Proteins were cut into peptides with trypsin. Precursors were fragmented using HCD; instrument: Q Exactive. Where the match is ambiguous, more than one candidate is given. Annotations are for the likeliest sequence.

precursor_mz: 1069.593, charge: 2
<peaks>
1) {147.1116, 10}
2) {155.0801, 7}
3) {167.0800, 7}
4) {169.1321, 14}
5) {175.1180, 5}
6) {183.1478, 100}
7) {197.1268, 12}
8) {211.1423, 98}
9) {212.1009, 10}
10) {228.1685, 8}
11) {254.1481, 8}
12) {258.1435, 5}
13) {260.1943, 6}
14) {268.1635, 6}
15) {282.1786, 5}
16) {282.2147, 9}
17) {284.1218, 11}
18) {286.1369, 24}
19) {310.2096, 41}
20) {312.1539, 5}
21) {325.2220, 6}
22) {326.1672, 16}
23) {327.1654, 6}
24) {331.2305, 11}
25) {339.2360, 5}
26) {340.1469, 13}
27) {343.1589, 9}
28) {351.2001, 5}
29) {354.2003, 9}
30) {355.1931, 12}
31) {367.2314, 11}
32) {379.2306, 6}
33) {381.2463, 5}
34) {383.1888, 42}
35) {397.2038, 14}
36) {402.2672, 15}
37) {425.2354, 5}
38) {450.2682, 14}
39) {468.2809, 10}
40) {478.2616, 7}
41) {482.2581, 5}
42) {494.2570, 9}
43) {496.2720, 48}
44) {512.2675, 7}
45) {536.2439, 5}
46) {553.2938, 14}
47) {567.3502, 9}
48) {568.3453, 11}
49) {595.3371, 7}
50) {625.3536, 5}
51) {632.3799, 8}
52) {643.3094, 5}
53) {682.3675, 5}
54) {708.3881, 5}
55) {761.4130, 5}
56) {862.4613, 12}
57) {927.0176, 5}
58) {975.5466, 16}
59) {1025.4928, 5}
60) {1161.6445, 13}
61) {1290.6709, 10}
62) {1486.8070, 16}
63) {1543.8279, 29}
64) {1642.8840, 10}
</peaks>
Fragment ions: y1 (147.1116); y2 (260.1943); y3 (331.2305); y4 (402.2672); y6 (632.3799); y7 (761.4130); y8 (862.4613); y9 (975.5466); y11 (1161.6445); y14 (1486.8070); y15 (1543.8279); y16 (1642.8840); y18 2+ (927.0176); b3 (286.1369); b4 (383.1888); b5 (496.2720); b6 (595.3371); b5-H2O (478.2616); a3 (258.1435); a4 (355.1931); a5 (468.2809); int(VGP) (254.1481); int(VPI) (310.2096); int(DVP) (312.1539); int(PVE) (326.1672); int(PIVG) (367.2314); int(DVPI) (425.2354); int(PVESV) (512.2675); int(PVESVL) (625.3536)
Suggested sequence: ADVPIVGPVESVLTEMVAALK
Confidence: 0.99
Other possibilities: none
PTMs: none
Intensity explained: 47%
Bond coverage: 14 of 20
Order not shown by the fragments: A1-V3, P8-E10, S11-V12, M16-V17